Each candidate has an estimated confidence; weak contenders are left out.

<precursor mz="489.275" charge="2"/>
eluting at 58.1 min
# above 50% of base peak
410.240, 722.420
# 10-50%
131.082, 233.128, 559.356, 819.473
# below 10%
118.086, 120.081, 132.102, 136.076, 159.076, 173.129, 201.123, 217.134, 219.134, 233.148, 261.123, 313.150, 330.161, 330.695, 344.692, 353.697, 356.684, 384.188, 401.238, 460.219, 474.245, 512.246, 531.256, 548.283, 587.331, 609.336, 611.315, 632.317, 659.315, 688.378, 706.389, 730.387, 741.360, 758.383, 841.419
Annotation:
132.102 y1
233.148 y2
559.356 y5
722.420 y6
819.473 y7
410.240 y7++
159.076 b2
632.317 b6
401.238 y7-H2O++
131.082 a2
233.128 int PY-CO
261.123 int PY
474.245 int PYGR
587.331 int PYGRI
688.378 int PYGRIT
136.076 immonium Y
Peptide matches:
1. SAPYGRITL | 99%
Mods: none | Elemental formula: C44H72N12O13 | Calculated mass: 976.5342 Da | Share of listed intensity explained: 81% | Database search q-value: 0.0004 | Precursor neutral mass: 976.535 Da | Residues the ladder does not order: S1-A2, G5-R6

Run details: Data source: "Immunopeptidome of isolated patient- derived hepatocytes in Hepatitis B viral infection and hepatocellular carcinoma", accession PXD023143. The sample was obtained from Homo sapiens. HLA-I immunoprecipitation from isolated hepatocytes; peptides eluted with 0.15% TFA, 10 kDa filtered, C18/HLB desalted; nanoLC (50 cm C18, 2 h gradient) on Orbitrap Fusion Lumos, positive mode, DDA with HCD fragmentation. Experimental condition: extract: HLA-I bound peptides (immunoprecipitation). Enzyme field: none; sample not digested. The mass spectrometer used was Orbitrap Fusion Lumos, with HCD as the fragmentation method.